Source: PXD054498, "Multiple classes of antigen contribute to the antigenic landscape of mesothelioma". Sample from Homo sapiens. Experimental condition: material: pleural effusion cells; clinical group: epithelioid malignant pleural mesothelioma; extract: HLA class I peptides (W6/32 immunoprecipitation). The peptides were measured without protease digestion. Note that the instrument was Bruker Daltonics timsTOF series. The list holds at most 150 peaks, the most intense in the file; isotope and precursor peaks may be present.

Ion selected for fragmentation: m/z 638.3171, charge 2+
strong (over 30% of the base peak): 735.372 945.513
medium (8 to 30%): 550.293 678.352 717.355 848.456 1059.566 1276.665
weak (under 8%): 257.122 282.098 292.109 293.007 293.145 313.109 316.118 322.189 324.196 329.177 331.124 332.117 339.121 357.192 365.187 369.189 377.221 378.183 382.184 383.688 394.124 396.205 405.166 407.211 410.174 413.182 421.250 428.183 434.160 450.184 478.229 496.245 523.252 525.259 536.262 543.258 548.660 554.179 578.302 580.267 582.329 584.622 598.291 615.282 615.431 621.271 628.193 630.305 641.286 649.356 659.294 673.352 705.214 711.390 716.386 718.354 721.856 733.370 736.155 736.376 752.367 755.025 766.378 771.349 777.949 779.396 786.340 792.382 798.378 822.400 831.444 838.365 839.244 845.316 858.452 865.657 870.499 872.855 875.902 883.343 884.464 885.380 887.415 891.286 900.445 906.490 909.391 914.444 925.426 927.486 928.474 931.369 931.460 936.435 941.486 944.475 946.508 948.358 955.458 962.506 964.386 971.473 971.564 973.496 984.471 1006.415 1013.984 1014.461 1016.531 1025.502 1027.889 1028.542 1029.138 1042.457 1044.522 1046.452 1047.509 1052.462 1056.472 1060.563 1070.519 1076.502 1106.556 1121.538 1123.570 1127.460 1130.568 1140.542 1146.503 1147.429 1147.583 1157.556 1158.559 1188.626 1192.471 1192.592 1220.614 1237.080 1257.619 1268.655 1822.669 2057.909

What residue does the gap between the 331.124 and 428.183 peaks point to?
The distance between the peaks is 97.059, which fits the residue mass of proline (P), 97.053.

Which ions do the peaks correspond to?
313.109 [b3-H2O] | 322.189 [y2] | 331.124 [b3] | 410.174 [b4-H2O] | 421.250 [y3] | 428.183 [b4] | 523.252 [b5-H2O] | 525.259 [internal-PLGQE] | 550.293 [y4] | 580.267 [b6-H2O] | 598.291 [b6] | 678.352 [y5] | 717.355 [y6-H2O] | 718.354 [y6-H2O isotope] | 735.372 [y6] | 736.376 [y6 isotope] | 831.444 [y7-NH3] | 838.365 [b8-NH3] | 848.456 [y7] | 927.486 [y8-H2O] | 928.474 [y8-NH3] | 936.435 [b9-H2O] | 945.513 [y8] | 946.508 [y8 isotope] | 1059.566 [y9] | 1060.563 [y9 isotope]

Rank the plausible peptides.
ESNPLGQEVFR 99%

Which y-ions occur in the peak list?
y2, y3, y4, y5, y6, y7, y8 and y9.

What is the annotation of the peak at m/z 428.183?
The m/z 428.183 peak is b4, meaning the first 4 residues (ESNP), charge 1+.

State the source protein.
Zinc finger protein with KRAB and SCAN domains 8 (ZKSCAN8, Q15776), residues 41 to 51.